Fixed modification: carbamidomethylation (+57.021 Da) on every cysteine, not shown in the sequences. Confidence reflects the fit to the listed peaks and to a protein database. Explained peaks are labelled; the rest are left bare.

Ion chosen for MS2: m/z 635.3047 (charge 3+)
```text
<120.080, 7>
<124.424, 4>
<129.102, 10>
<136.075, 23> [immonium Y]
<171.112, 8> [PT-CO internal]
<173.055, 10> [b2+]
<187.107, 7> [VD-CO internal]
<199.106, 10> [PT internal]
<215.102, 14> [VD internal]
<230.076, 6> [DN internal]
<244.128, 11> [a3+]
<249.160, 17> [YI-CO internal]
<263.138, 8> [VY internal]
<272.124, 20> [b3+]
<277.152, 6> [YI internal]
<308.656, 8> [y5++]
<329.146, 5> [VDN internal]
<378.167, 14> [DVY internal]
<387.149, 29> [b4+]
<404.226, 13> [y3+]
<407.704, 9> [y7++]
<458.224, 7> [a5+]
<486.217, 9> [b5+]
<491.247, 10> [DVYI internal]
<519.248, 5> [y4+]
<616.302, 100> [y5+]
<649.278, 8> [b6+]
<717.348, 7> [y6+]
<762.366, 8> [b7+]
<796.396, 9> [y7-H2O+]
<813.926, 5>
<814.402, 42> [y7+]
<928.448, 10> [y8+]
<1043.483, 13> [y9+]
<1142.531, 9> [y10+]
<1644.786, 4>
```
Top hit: DGVDVYIVDNPTPDQTR - 99%
Modifications: none
Chemical formula: C81H126N22O31
Calculated monoisotopic mass: 1902.8959 Da
Bond coverage: 13 of 16
Protein: Centromere/kinetochore protein zw10 homolog (czw-1, Q19642)
Species: Caenorhabditis elegans
Precursor neutral mass: 1902.892 Da

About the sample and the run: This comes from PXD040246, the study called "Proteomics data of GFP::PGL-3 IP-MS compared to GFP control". The material is from Caenorhabditis elegans. Recorded for this sample: material: embryos; treatment: heat stress (26 °C); extract: GFP-Trap immunoprecipitation. Proteins were cut into peptides with trypsin. Acquisition: HCD on Orbitrap Exploris 480.